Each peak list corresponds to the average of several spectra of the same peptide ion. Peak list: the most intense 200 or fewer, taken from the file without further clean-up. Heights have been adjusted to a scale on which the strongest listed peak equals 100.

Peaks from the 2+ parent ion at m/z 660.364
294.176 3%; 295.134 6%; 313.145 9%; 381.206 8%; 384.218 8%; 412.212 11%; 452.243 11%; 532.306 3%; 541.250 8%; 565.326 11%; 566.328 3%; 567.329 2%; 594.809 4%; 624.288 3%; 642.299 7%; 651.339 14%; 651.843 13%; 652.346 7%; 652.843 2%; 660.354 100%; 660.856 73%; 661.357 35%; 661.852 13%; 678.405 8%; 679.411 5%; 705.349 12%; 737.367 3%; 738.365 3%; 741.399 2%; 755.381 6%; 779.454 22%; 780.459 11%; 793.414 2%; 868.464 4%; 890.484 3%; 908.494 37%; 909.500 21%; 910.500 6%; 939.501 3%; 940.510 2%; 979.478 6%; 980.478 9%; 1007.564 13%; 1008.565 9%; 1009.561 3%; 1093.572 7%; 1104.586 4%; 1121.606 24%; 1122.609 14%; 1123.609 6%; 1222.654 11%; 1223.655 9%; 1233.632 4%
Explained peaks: 294.176 y2, 381.206 y3, 452.243 y4, 565.326 y5, 678.405 y6, 779.454 y7, 908.494 y8, 1007.564 y9, 1121.606 y10, 1222.654 y11, 313.145 b3, 412.212 b4, 541.250 b5, 642.299 b6, 755.381 b7, 868.464 b8, 939.501 b9, 890.484 y8-H2O, 1104.586 y10-NH3, 295.134 b3-H2O, 624.288 b6-H2O, 737.367 b7-H2O, 384.218 a4, 660.354 precursor 2+, 566.328 y5 13C, 567.329 y5 13C2, 660.856 precursor 2+ 13C, 661.357 precursor 2+ 13C2, 661.852 precursor 2+ 13C3, 679.411 y6 13C, 780.459 y7 13C, 909.500 y8 13C, 910.500 y8 13C2, 940.510 b9 13C, 1008.565 y9 13C, 1009.561 y9 13C2, 1122.609 y10 13C, 1123.609 y10 13C2, 1223.655 y11 13C
Likeliest peptide: PTNVETLLASFK
Probability: 99%
Close rivals: none in contention
Elemental formula: C60H98N14O19
Share of listed intensity explained: 86%
Backbone bonds with an ion: 10 of 11
Residues whose order the peaks leave open: F11-K12

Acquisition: organism=Zea mays. For these spectra the fragmentation method was CID.